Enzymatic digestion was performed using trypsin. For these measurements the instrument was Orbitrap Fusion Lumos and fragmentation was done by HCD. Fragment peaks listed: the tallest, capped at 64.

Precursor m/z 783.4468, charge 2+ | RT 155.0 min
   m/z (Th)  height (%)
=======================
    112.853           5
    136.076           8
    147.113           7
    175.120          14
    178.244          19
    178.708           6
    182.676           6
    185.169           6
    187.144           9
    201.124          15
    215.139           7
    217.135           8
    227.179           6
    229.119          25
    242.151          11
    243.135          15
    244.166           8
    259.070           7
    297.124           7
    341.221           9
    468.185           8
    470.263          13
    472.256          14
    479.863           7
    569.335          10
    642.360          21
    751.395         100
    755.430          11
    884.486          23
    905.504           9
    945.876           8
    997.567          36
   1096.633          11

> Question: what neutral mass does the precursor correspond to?
1564.879 Da, i.e. (m/z − 1.00728) × 2.

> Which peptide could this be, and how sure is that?
DIIQVIELGINNPK
ID confidence: 99%

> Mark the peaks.
| m/z | ion |
|---|---|
| 147.113 | y1 |
| 201.124 | a2 |
| 215.139 | int(IE-28) |
| 229.119 | b2 |
| 242.151 | int(IQ) |
| 243.135 | int(IE) |
| 244.166 | y2 |
| 341.221 | int(IQV) |
| 470.263 | b4 |
| 472.256 | y4 |
| 569.335 | b5 |
| 642.360 | y6 |
| 755.430 | y7 |
| 884.486 | y8 |
| 997.567 | y9 |
| 1096.633 | y10 |

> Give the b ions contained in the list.
b2, b4 and b5.

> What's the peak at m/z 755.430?
The m/z 755.430 peak is y7, meaning the last 7 residues (LGINNPK), charge 1+.

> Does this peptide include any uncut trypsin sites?
None were missed.

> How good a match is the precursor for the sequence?
The error is -2.2 ppm, given a calculated m/z of 783.4485.